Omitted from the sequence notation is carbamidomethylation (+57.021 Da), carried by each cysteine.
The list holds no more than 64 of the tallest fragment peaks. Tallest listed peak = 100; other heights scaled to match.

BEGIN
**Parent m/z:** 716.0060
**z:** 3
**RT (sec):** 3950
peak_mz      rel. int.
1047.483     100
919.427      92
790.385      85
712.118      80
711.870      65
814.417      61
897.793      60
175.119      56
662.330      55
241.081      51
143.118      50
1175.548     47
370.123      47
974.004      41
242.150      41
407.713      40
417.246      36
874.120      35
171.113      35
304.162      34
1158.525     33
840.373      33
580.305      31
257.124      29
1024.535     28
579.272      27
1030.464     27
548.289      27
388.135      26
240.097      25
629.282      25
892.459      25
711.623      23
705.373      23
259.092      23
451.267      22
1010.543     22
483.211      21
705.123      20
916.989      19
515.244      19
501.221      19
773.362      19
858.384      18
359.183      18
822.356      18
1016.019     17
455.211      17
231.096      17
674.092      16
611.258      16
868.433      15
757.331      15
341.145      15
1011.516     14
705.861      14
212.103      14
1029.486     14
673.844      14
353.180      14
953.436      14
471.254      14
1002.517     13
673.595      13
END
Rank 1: EEELQQTLQQEQNMLER - near certain, 99%
Molecular formula: C87H144N26O35S
Theoretical neutral mass: 2145.0008 Da
Precursor mass error: -2.2 ppm
From protein: Plectin (Plec, P30427)
Position in protein: 2202-2218
Species: Rattus norvegicus
Order not shown by the fragments: none
Ions assigned: y1 175.119, y2 304.162, y3 417.246, y4 548.289, y5 662.330, y6 790.385, y7 919.427, y8 1047.483, y9 1175.548, b2 259.092, b3 388.135, b4 501.221, b5 629.282, b6 757.331, b7 858.384, y6-NH3 773.362, y8-H2O 1029.486, y8-NH3 1030.464, y8-H2O++ 515.244, y9-NH3 1158.525, y9-H2O++ 579.272, b2-H2O 241.081, b3-H2O 370.123, b4-H2O 483.211, b7-H2O 840.373, a2 231.096, int LQ 242.150, int QQ 257.124, int LQQT 471.254

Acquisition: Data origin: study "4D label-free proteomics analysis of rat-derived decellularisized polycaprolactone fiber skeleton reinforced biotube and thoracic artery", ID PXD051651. This sample is of Rattus norvegicus origin. Recorded for this sample: material: decellularized polycaprolactone fiber reinforced biotube. Protease for the digest: trypsin. Instrument: Orbitrap Fusion, HCD.